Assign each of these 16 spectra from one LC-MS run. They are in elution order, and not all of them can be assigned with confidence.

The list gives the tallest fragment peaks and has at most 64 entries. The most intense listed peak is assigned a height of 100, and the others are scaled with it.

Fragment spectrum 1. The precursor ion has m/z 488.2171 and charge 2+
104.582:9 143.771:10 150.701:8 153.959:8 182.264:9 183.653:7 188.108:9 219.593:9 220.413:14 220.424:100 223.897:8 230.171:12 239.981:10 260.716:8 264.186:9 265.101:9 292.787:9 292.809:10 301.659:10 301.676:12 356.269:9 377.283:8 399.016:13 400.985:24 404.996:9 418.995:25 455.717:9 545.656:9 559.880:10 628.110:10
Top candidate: unassigned

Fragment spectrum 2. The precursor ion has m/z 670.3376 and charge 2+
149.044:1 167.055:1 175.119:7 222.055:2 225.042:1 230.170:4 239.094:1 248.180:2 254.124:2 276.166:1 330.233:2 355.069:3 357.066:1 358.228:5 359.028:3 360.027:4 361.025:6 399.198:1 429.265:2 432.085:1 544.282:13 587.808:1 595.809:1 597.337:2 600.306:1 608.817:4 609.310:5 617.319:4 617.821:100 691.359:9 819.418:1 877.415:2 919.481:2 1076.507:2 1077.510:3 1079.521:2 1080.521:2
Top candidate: no peptide assigned

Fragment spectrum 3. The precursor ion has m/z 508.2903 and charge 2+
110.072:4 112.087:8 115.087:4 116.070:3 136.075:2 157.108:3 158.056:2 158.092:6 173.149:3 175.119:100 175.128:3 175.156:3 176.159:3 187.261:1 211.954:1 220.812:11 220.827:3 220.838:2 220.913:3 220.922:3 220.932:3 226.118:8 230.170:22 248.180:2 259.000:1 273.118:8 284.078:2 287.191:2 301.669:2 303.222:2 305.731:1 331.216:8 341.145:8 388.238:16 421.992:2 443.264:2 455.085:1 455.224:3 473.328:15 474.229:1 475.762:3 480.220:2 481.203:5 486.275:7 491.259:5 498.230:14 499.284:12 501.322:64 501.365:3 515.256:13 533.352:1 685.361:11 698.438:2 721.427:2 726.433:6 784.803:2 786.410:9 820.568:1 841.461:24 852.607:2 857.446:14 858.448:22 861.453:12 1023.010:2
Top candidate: [+229.1629]-TGIPQDR (50%)
Annotated peaks:
110.072:4[none] 112.087:8[imm R-NH3] 115.087:4[none] 116.070:3[none] 136.075:2[none] 157.108:3[y1-H2O] 158.056:2[none] 158.092:6[y1-NH3] 173.149:3[none] 175.119:100[y1] 175.128:3[none] 175.156:3[none] 176.159:3[none] 187.261:1[none] 211.954:1[none] 220.812:11[none] 220.827:3[none] 220.838:2[none] 220.913:3[none] 220.922:3[none] 220.932:3[none] 226.118:8[int PQ] 230.170:22[tag ion] 248.180:2[none] 259.000:1[none] 273.118:8[y2-NH3] 284.078:2[none] 287.191:2[none] 301.669:2[none] 303.222:2[a1] 305.731:1[none] 331.216:8[b1] 341.145:8[int PQD] 388.238:16[b2] 421.992:2[none] 443.264:2[none] 455.085:1[none] 455.224:3[none] 473.328:15[a3] 474.229:1[none] 475.762:3[none] 480.220:2[none] 481.203:5[none] 486.275:7[none] 491.259:5[none] 498.230:14[y4-NH3] 499.284:12[precursor-H2O 2+] 501.322:64[b3] 501.365:3[none] 515.256:13[y4] 533.352:1[none] 685.361:11[y6] 698.438:2[a5] 721.427:2[none] 726.433:6[b5] 784.803:2[none] 786.410:9[none] 820.568:1[none] 841.461:24[b6] 852.607:2[none] 857.446:14[none] 858.448:22[none] 861.453:12[none] 1023.010:2[none]

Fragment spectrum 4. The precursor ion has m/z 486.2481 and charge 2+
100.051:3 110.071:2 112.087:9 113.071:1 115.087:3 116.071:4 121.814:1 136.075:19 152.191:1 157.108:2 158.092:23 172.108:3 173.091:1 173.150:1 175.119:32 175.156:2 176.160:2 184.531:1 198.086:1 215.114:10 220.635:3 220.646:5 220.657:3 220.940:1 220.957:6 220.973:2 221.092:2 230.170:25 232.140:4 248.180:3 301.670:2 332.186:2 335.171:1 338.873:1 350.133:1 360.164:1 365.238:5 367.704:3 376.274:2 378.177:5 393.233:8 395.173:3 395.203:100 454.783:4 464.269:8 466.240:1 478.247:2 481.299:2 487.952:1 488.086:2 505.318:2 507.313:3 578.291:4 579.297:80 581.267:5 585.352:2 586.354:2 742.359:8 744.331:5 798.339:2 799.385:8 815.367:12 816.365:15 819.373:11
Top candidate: none found

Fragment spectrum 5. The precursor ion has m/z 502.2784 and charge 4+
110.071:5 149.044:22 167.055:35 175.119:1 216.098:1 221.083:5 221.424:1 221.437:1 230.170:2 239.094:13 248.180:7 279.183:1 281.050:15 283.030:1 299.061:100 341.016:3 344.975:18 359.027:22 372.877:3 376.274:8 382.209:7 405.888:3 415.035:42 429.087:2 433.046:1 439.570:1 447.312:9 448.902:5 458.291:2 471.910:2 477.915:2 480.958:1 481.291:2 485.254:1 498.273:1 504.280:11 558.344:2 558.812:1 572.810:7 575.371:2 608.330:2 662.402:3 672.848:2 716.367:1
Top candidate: none found

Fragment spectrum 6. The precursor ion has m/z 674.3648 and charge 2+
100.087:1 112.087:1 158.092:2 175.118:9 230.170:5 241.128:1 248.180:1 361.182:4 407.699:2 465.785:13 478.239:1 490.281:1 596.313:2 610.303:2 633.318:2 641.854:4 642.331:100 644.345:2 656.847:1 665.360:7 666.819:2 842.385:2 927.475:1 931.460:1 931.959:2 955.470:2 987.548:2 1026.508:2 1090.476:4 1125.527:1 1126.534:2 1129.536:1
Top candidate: [+229.1629]-EFLRPDGER (35%)
Annotated peaks:
100.087:1[none] 112.087:1[imm R-NH3] 158.092:2[y1-NH3] 175.118:9[y1] 230.170:5[tag ion] 241.128:1[none] 248.180:1[none] 361.182:4[y3] 407.699:2[none] 465.785:13[none] 478.239:1[none] 490.281:1[none] 596.313:2[none] 610.303:2[none] 633.318:2[none] 641.854:4[none] 642.331:100[none] 644.345:2[none] 656.847:1[none] 665.360:7[precursor-H2O 2+] 666.819:2[none] 842.385:2[none] 927.475:1[none] 931.460:1[none] 931.959:2[none] 955.470:2[none] 987.548:2[b6] 1026.508:2[none] 1090.476:4[none] 1125.527:1[none] 1126.534:2[none] 1129.536:1[none]

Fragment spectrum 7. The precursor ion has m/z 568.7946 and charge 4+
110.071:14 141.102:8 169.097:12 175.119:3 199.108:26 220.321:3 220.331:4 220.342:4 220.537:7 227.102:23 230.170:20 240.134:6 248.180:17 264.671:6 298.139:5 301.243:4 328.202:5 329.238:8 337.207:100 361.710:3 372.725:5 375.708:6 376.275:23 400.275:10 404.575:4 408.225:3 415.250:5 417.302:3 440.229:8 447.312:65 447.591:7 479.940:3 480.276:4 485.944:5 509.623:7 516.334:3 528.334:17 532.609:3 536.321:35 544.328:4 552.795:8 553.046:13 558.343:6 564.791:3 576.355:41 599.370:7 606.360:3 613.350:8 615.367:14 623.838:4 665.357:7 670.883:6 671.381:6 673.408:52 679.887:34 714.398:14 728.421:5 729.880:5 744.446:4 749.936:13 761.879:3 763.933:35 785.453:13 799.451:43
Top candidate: unidentified

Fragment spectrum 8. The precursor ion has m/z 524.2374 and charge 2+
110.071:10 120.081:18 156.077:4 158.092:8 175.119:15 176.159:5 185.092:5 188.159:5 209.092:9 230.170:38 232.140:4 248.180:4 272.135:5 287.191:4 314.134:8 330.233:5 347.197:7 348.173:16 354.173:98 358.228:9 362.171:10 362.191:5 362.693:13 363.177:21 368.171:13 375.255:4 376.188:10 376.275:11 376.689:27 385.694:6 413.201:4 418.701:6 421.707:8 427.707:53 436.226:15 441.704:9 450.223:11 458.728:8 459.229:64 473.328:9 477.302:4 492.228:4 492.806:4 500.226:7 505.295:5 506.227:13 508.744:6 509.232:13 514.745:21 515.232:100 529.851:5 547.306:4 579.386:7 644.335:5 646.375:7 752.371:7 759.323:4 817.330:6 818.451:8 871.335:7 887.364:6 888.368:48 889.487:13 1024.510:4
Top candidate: no peptide assigned

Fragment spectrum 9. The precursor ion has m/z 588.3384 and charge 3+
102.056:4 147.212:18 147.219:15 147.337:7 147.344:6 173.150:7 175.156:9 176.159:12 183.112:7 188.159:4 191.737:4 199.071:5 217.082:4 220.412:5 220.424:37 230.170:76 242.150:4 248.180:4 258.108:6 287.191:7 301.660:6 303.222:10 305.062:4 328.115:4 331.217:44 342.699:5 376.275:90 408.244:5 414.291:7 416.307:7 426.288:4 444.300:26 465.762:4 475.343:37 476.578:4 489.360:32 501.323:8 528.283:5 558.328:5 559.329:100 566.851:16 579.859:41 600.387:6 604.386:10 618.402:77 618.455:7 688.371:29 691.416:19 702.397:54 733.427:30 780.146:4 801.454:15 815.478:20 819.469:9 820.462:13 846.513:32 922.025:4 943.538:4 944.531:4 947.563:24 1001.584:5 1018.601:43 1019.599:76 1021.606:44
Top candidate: [+229.1629]-ALSSNIQESEVK[+229.1629] (99%)
Mass error: +3.1 ppm | Cleavages seen: 9 of 11 | Protein: Type I-C CRISPR-associated protein Cas8c/Csd1 (cas8c, A0ABX6NI11) | Taxon: Oceanidesulfovibrio marinus
Annotated peaks:
102.056:4[imm E] 147.212:18[none] 147.219:15[none] 147.337:7[none] 147.344:6[none] 173.150:7[none] 175.156:9[none] 176.159:12[none] 183.112:7[none] 188.159:4[none] 191.737:4[none] 199.071:5[none] 217.082:4[none] 220.412:5[none] 220.424:37[none] 230.170:76[tag ion] 242.150:4[none] 248.180:4[none] 258.108:6[none] 287.191:7[none] 301.660:6[none] 303.222:10[none] 305.062:4[none] 328.115:4[none] 331.217:44[none] 342.699:5[none] 376.275:90[y1] 408.244:5[none] 414.291:7[b2] 416.307:7[none] 426.288:4[none] 444.300:26[none] 465.762:4[y6-H2O 2+] 475.343:37[y2] 476.578:4[none] 489.360:32[none] 501.323:8[b3] 528.283:5[none] 558.328:5[none] 559.329:100[none] 566.851:16[none] 579.859:41[none] 600.387:6[none] 604.386:10[y3] 618.402:77[none] 618.455:7[none] 688.371:29[none] 691.416:19[y4] 702.397:54[b5] 733.427:30[none] 780.146:4[none] 801.454:15[none] 815.478:20[b6] 819.469:9[none] 820.462:13[y5] 846.513:32[none] 922.025:4[none] 943.538:4[b7] 944.531:4[none] 947.563:24[none] 1001.584:5[none] 1018.601:43[none] 1019.599:76[none] 1021.606:44[none]

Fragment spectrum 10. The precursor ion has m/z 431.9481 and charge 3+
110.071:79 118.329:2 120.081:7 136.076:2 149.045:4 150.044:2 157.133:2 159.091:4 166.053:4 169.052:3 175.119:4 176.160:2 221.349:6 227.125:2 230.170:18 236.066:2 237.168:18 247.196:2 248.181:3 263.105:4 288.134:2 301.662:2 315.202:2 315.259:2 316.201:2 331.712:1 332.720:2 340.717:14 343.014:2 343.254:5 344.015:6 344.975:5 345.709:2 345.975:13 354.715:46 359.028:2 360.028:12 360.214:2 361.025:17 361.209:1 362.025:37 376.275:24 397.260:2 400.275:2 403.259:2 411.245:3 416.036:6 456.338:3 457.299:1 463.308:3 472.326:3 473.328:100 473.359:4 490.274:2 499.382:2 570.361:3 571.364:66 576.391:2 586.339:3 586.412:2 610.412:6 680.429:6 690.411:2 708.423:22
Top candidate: [+229.1629]-ILDHLPK[+229.1629] (85%)
Mass error: +0.2 ppm | Cleavages seen: 6 of 6 | Protein: DEAD/DEAH box helicase (E8L03_05165, A0ABX6NKZ1) | Taxon: Oceanidesulfovibrio marinus
Annotated peaks:
110.071:79[imm H] 118.329:2[none] 120.081:7[none] 136.076:2[none] 149.045:4[none] 150.044:2[none] 157.133:2[none] 159.091:4[none] 166.053:4[none] 169.052:3[none] 175.119:4[none] 176.160:2[none] 221.349:6[none] 227.125:2[none] 230.170:18[tag ion] 236.066:2[none] 237.168:18[y2 2+] 247.196:2[none] 248.181:3[none] 263.105:4[none] 288.134:2[none] 301.662:2[none] 315.202:2[none] 315.259:2[a1] 316.201:2[none] 331.712:1[none] 332.720:2[none] 340.717:14[none] 343.014:2[none] 343.254:5[b1] 344.015:6[none] 344.975:5[none] 345.709:2[b4-H2O 2+] 345.975:13[none] 354.715:46[b4 2+] 359.028:2[none] 360.028:12[none] 360.214:2[none] 361.025:17[none] 361.209:1[none] 362.025:37[none] 376.275:24[y1] 397.260:2[none] 400.275:2[none] 403.259:2[none] 411.245:3[none] 416.036:6[none] 456.338:3[b2] 457.299:1[none] 463.308:3[none] 472.326:3[none] 473.328:100[y2] 473.359:4[none] 490.274:2[none] 499.382:2[none] 570.361:3[none] 571.364:66[b3] 576.391:2[none] 586.339:3[none] 586.412:2[y3] 610.412:6[none] 680.429:6[a4] 690.411:2[b4-H2O] 708.423:22[b4]

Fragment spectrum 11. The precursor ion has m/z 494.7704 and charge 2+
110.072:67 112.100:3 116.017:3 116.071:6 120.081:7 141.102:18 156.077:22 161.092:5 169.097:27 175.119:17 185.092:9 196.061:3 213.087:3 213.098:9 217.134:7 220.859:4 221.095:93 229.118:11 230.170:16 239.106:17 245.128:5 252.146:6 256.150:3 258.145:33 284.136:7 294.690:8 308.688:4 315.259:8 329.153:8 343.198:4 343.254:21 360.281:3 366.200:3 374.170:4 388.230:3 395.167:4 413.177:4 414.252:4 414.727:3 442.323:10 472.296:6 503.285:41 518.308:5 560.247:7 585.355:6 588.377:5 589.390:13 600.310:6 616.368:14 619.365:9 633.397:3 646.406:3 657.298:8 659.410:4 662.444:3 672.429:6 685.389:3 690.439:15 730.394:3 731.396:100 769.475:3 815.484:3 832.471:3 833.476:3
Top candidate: [+229.1629]-IC[+57.0215]IDPAA (60%)
Annotated peaks:
110.072:67[none] 112.100:3[none] 116.017:3[none] 116.071:6[none] 120.081:7[none] 141.102:18[none] 156.077:22[none] 161.092:5[y2] 169.097:27[none] 175.119:17[none] 185.092:9[none] 196.061:3[none] 213.087:3[none] 213.098:9[none] 217.134:7[none] 220.859:4[none] 221.095:93[none] 229.118:11[none] 230.170:16[tag ion] 239.106:17[none] 245.128:5[none] 252.146:6[none] 256.150:3[none] 258.145:33[y3] 284.136:7[none] 294.690:8[none] 308.688:4[none] 315.259:8[a1] 329.153:8[none] 343.198:4[none] 343.254:21[b1] 360.281:3[none] 366.200:3[none] 374.170:4[none] 388.230:3[none] 395.167:4[none] 413.177:4[none] 414.252:4[none] 414.727:3[none] 442.323:10[none] 472.296:6[none] 503.285:41[b2] 518.308:5[none] 560.247:7[none] 585.355:6[none] 588.377:5[a3] 589.390:13[none] 600.310:6[none] 616.368:14[b3] 619.365:9[none] 633.397:3[none] 646.406:3[none] 657.298:8[none] 659.410:4[none] 662.444:3[none] 672.429:6[none] 685.389:3[none] 690.439:15[none] 730.394:3[none] 731.396:100[b4] 769.475:3[none] 815.484:3[none] 832.471:3[none] 833.476:3[none]

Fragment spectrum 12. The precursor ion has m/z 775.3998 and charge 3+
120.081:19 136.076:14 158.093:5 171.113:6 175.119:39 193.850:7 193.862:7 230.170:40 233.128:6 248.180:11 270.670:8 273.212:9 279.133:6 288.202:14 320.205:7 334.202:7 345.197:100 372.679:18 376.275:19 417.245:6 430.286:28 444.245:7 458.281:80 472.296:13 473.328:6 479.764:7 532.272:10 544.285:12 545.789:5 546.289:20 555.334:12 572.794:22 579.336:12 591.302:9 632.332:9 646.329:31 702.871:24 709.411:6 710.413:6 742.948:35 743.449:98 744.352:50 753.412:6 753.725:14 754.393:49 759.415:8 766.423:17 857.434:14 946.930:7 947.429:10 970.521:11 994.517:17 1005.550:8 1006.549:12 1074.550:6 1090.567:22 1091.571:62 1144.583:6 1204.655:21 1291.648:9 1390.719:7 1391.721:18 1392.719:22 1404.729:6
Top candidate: unassigned

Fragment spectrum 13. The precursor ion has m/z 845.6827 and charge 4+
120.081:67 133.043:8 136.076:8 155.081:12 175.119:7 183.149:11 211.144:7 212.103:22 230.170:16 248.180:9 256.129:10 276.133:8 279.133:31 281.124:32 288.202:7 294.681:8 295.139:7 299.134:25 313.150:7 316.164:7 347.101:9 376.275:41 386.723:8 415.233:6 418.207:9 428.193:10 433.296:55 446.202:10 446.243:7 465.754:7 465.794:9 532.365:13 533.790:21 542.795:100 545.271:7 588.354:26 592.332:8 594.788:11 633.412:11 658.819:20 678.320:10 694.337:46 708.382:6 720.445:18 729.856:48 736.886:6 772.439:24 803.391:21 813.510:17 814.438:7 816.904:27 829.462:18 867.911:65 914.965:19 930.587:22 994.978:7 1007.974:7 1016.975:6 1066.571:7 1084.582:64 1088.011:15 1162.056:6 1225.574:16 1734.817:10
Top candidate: [+229.1629]-RC[+57.0215]SILSPAETAGC[+57.0215]PVC[+57.0215]GEFQPLSTVGK[+229.1629] (90%)
Mass error: -3.6 ppm | Cleavages seen: 12 of 26 | Protein: Ferrous iron transport protein A (E8L03_19560, A0ABX6NLQ5) | Taxon: Oceanidesulfovibrio marinus
Annotated peaks:
120.081:67[imm F] 133.043:8[imm C(cam)] 136.076:8[none] 155.081:12[none] 175.119:7[none] 183.149:11[none] 211.144:7[none] 212.103:22[none] 230.170:16[tag ion] 248.180:9[none] 256.129:10[int SPA] 276.133:8[none] 279.133:31[none] 281.124:32[none] 288.202:7[none] 294.681:8[none] 295.139:7[none] 299.134:25[none] 313.150:7[none] 316.164:7[none] 347.101:9[int C[+57.0215]GE] 376.275:41[y1] 386.723:8[none] 415.233:6[none] 418.207:9[none] 428.193:10[none] 433.296:55[y2] 446.202:10[none] 446.243:7[none] 465.754:7[none] 465.794:9[y7 2+] 532.365:13[y3] 533.790:21[none] 542.795:100[none] 545.271:7[none] 588.354:26[none] 592.332:8[none] 594.788:11[none] 633.412:11[y4] 658.819:20[none] 678.320:10[none] 694.337:46[none] 708.382:6[b11 2+] 720.445:18[y5] 729.856:48[none] 736.886:6[b12 2+] 772.439:24[none] 803.391:21[none] 813.510:17[none] 814.438:7[none] 816.904:27[b13 2+] 829.462:18[none] 867.911:65[none] 914.965:19[b15 2+] 930.587:22[y7] 994.978:7[b16 2+] 1007.974:7[none] 1016.975:6[none] 1066.571:7[none] 1084.582:64[none] 1088.011:15[b18 2+] 1162.056:6[none] 1225.574:16[b20 2+] 1734.817:10[none]

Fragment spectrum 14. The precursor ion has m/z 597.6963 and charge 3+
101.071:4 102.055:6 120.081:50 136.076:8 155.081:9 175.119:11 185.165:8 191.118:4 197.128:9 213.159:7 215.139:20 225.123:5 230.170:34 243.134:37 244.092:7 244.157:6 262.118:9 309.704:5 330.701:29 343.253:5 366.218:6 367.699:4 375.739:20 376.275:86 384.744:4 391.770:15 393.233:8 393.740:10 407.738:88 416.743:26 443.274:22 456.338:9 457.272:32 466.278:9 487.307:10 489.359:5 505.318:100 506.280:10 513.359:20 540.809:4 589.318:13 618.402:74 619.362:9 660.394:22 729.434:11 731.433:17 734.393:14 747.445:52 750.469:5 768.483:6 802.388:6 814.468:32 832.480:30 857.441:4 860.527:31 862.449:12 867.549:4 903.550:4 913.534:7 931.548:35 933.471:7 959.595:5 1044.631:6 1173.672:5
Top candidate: [+229.1629]-IDNFLVLSFHK[+229.1629] (45%)
Annotated peaks:
101.071:4[none] 102.055:6[none] 120.081:50[imm F] 136.076:8[none] 155.081:9[none] 175.119:11[none] 185.165:8[none] 191.118:4[none] 197.128:9[none] 213.159:7[none] 215.139:20[none] 225.123:5[none] 230.170:34[tag ion] 243.134:37[none] 244.092:7[none] 244.157:6[none] 262.118:9[none] 309.704:5[none] 330.701:29[y3 2+] 343.253:5[b1] 366.218:6[none] 367.699:4[none] 375.739:20[none] 376.275:86[y1] 384.744:4[none] 391.770:15[none] 393.233:8[none] 393.740:10[none] 407.738:88[none] 416.743:26[none] 443.274:22[none] 456.338:9[none] 457.272:32[none] 466.278:9[none] 487.307:10[none] 489.359:5[none] 505.318:100[none] 506.280:10[none] 513.359:20[none] 540.809:4[none] 589.318:13[none] 618.402:74[none] 619.362:9[none] 660.394:22[y3] 729.434:11[y4-H2O] 731.433:17[none] 734.393:14[none] 747.445:52[y4] 750.469:5[none] 768.483:6[none] 802.388:6[none] 814.468:32[b5-H2O] 832.480:30[b5] 857.441:4[none] 860.527:31[y5] 862.449:12[none] 867.549:4[none] 903.550:4[a6] 913.534:7[b6-H2O] 931.548:35[b6] 933.471:7[none] 959.595:5[y6] 1044.631:6[b7] 1173.672:5[none]

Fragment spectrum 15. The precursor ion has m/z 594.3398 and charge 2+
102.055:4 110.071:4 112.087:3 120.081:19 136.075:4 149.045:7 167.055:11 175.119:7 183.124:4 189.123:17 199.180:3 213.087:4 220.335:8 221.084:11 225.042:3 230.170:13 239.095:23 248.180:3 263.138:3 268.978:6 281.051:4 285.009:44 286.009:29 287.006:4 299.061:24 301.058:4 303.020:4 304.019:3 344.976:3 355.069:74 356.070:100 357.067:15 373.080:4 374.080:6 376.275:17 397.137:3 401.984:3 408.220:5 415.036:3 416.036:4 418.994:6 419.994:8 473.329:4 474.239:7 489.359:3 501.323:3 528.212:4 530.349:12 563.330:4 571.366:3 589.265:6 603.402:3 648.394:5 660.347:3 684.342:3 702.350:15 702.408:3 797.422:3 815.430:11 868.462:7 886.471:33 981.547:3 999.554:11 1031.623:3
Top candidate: [+229.1629]-EDDILAIIG (90%)
Mass error: +0.2 ppm | Cleavages seen: 6 of 8 | Protein: Co-chaperonin GroES (groES, A0A6P1ZKX3) | Taxon: Oceanidesulfovibrio marinus
Annotated peaks:
102.055:4[imm E] 110.071:4[none] 112.087:3[none] 120.081:19[none] 136.075:4[none] 149.045:7[none] 167.055:11[none] 175.119:7[none] 183.124:4[none] 189.123:17[y2] 199.180:3[none] 213.087:4[none] 220.335:8[none] 221.084:11[none] 225.042:3[none] 230.170:13[tag ion] 239.095:23[none] 248.180:3[none] 263.138:3[none] 268.978:6[none] 281.051:4[none] 285.009:44[none] 286.009:29[none] 287.006:4[none] 299.061:24[none] 301.058:4[none] 303.020:4[none] 304.019:3[none] 344.976:3[none] 355.069:74[none] 356.070:100[none] 357.067:15[none] 373.080:4[none] 374.080:6[none] 376.275:17[none] 397.137:3[none] 401.984:3[none] 408.220:5[none] 415.036:3[none] 416.036:4[none] 418.994:6[none] 419.994:8[none] 473.329:4[none] 474.239:7[b2] 489.359:3[none] 501.323:3[none] 528.212:4[none] 530.349:12[none] 563.330:4[none] 571.366:3[none] 589.265:6[b3] 603.402:3[none] 648.394:5[none] 660.347:3[none] 684.342:3[b4-H2O] 702.350:15[b4] 702.408:3[none] 797.422:3[b5-H2O] 815.430:11[b5] 868.462:7[b6-H2O] 886.471:33[b6] 981.547:3[b7-H2O] 999.554:11[b7] 1031.623:3[none]

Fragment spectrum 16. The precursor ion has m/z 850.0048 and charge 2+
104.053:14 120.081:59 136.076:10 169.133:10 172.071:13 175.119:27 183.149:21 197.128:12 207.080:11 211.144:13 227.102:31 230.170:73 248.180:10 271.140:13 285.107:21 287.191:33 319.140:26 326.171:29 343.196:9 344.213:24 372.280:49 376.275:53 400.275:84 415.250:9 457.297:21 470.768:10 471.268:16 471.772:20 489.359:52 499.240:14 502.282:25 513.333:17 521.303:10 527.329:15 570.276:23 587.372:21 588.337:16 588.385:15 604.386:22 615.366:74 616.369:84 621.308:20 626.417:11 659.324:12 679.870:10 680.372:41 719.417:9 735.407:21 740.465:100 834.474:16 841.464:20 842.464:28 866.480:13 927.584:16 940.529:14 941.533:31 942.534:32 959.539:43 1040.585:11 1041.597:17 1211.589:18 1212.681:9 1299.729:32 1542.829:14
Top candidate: [+229.1629]-GIPIFSDPEIILR (65%)
Annotated peaks:
104.053:14[none] 120.081:59[imm F] 136.076:10[none] 169.133:10[none] 172.071:13[none] 175.119:27[y1] 183.149:21[none] 197.128:12[none] 207.080:11[none] 211.144:13[none] 227.102:31[none] 230.170:73[tag ion] 248.180:10[none] 271.140:13[none] 285.107:21[none] 287.191:33[b1] 319.140:26[none] 326.171:29[none] 343.196:9[none] 344.213:24[none] 372.280:49[a2] 376.275:53[none] 400.275:84[b2] 415.250:9[none] 457.297:21[none] 470.768:10[none] 471.268:16[none] 471.772:20[none] 489.359:52[none] 499.240:14[none] 502.282:25[none] 513.333:17[none] 521.303:10[none] 527.329:15[none] 570.276:23[none] 587.372:21[none] 588.337:16[none] 588.385:15[none] 604.386:22[none] 615.366:74[none] 616.369:84[none] 621.308:20[none] 626.417:11[none] 659.324:12[none] 679.870:10[none] 680.372:41[none] 719.417:9[none] 735.407:21[none] 740.465:100[y6] 834.474:16[none] 841.464:20[none] 842.464:28[none] 866.480:13[none] 927.584:16[none] 940.529:14[none] 941.533:31[b7-H2O] 942.534:32[b7-H2O isotope] 959.539:43[b7] 1040.585:11[none] 1041.597:17[none] 1211.589:18[none] 1212.681:9[none] 1299.729:32[y11] 1542.829:14[none]

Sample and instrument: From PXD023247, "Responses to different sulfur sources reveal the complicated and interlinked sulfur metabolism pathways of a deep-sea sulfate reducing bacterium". Sampled organism(s): Oceanidesulfovibrio marinus. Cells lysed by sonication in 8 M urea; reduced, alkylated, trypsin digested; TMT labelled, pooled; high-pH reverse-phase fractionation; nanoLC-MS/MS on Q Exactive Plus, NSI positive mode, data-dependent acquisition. Proteolysis: trypsin. Precursors were fragmented using HCD; instrument: Q Exactive Plus.